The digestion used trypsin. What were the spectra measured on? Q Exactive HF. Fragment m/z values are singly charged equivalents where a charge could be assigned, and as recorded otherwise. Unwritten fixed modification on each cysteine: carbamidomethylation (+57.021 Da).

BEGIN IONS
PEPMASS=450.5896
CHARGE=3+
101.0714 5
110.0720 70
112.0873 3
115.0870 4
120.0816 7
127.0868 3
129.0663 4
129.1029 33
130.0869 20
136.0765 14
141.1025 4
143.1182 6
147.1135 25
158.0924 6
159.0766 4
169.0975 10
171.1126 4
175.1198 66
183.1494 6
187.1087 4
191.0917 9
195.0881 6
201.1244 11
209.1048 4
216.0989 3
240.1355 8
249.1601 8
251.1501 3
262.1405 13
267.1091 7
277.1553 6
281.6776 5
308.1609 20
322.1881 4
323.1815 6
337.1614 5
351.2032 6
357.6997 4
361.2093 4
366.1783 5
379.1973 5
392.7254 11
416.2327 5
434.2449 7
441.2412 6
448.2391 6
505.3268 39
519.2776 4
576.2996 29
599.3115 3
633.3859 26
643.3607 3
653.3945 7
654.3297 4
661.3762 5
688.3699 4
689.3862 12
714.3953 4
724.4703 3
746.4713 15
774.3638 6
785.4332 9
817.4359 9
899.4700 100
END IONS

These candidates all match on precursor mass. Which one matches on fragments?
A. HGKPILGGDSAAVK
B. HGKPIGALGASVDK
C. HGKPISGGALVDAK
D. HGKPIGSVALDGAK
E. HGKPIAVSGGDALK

B

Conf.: confident
Interpreted peaks: 147.1135 (y1) | 262.1405 (y2) | 361.2093 (y3) | 448.2391 (y4) | 519.2776 (y5) | 576.2996 (y6) | 689.3862 (y7) | 817.4359 (y9) | 195.0881 (b2) | 323.1815 (b3) | 661.3762 (b7) | 129.1029 (y1-H2O) | 130.0869 (y1-NH3) | 643.3607 (b7-H2O) | 322.1881 (b7-H2O 2+) | 633.3859 (a7) | 216.0989 (internal GAS) | 110.0720 (H immonium)